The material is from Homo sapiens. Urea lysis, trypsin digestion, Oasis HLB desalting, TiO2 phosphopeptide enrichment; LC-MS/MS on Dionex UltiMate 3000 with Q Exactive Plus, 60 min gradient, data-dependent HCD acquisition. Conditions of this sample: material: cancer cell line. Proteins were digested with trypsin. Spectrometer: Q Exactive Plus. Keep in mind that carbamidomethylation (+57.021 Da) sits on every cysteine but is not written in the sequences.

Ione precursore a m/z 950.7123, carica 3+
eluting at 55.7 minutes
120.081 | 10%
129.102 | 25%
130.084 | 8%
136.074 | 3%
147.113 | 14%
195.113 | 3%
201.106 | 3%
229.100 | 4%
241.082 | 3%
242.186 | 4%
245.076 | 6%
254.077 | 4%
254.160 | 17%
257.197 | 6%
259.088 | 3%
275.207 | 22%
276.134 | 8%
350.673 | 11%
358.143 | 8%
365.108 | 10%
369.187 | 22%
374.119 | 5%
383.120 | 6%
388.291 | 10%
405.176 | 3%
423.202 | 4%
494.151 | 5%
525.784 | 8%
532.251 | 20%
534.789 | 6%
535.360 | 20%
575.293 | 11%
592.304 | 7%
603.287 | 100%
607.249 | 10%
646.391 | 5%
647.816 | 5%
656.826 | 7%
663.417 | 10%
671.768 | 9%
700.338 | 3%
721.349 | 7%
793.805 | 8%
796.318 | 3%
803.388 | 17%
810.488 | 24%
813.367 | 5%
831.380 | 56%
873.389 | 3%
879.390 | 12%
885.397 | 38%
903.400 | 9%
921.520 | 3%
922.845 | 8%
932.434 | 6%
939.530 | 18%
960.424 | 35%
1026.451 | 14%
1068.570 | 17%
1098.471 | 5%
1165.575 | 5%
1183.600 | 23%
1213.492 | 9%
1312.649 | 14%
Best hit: RPDYAPMES(+79.97)S(+79.97)DEEDEEFQFIKK
Conf.: firm
Runners-up: none in contention
Molecular formula: C117H174N28O49P2S
Share of listed intensity explained: 79%
Backbone bonds with an ion: 18 of 21
Protein: Microfibrillar-associated protein 1 (MFAP1, P55081)
Residues: 44-65
Ions assigned:
Imm-F: 120.08
y1-H2O: 129.10
y1-NH3: 130.08
Imm-Y: 136.07
y1: 147.11
internal-PM-CO: 201.11
internal-PM: 229.10
internal-IK: 242.19
internal-DE: 245.08
b2: 254.16
y2-H2O: 257.20
y2: 275.21
internal-FQ: 276.13
b6(2+): 350.67
internal-PME: 358.14
b3: 369.19
internal-DEE: 374.12
y3: 388.29
internal-EFQ: 405.18
internal-FQF: 423.20
y8-H2O(2+): 525.78
b4: 532.25
y8(2+): 534.79
y4: 535.36
a5: 575.29
y9(2+): 592.30
b5: 603.29
y5-NH3: 646.39
y10-H2O(2+): 647.82
y10(2+): 656.83
y5: 663.42
b6: 700.34
y11(2+): 721.35
a7: 803.39
y6: 810.49
b7-H2O: 813.37
b7: 831.38
y7-H2O: 921.52
a8: 932.43
y7: 939.53
b8: 960.42
y8: 1068.57
y9: 1183.60
y10: 1312.65